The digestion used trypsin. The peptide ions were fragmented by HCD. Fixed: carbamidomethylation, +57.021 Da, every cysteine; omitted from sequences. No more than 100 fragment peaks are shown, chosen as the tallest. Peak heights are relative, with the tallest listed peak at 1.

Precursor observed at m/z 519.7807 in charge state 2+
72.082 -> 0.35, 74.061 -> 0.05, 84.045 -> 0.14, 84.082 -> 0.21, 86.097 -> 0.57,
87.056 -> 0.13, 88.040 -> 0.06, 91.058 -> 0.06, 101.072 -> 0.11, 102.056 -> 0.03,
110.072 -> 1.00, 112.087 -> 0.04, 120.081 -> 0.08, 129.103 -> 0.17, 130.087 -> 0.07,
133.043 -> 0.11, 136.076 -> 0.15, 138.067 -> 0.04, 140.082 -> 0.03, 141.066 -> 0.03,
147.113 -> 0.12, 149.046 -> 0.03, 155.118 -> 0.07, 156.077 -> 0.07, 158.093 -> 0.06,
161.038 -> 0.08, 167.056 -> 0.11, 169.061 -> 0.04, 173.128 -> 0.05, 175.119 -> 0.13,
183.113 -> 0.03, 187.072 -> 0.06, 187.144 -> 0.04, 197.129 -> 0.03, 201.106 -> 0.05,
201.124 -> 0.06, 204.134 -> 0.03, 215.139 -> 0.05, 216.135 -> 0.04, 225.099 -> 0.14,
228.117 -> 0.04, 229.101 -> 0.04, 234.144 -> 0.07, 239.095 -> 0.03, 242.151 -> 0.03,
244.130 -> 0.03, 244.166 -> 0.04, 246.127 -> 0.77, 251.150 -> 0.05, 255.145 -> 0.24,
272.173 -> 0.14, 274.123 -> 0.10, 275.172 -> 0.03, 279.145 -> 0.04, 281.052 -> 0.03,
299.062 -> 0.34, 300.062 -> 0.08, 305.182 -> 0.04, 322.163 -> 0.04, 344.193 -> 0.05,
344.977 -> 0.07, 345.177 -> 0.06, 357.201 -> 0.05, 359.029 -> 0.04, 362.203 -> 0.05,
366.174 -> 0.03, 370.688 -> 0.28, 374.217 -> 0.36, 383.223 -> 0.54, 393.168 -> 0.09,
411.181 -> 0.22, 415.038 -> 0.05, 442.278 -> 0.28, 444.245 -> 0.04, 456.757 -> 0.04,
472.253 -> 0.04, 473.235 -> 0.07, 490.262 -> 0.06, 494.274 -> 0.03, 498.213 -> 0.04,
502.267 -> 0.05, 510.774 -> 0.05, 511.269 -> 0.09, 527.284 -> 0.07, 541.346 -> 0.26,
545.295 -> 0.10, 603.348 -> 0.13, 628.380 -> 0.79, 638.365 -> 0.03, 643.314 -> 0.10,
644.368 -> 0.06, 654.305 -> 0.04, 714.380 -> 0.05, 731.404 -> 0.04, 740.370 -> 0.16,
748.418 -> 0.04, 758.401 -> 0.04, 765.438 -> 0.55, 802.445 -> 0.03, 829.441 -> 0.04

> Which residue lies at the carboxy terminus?
R, that is, arginine.

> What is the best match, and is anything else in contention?
CIHSVGLPR (0.99)

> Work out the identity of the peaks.
175.119 y1, 272.173 y2, 442.278 y4, 541.346 y5, 628.380 y6, 765.438 y7, 383.223 y7(2+), 274.123 b2, 411.181 b3, 498.213 b4, 654.305 b6, 158.093 y1-NH3, 255.145 y2-NH3, 748.418 y7-NH3, 374.217 y7-H2O(2+), 393.168 b3-H2O, 133.043 a1, 246.127 a2, 510.774 precursor-H2O(2+), 511.269 precursor-NH3(2+), 225.099 internal HS, 244.130 internal SVG, 251.150 internal IH, 72.082 Imm-V, 86.097 Imm-L/I, 110.072 Imm-H, 112.087 Imm-R-NH3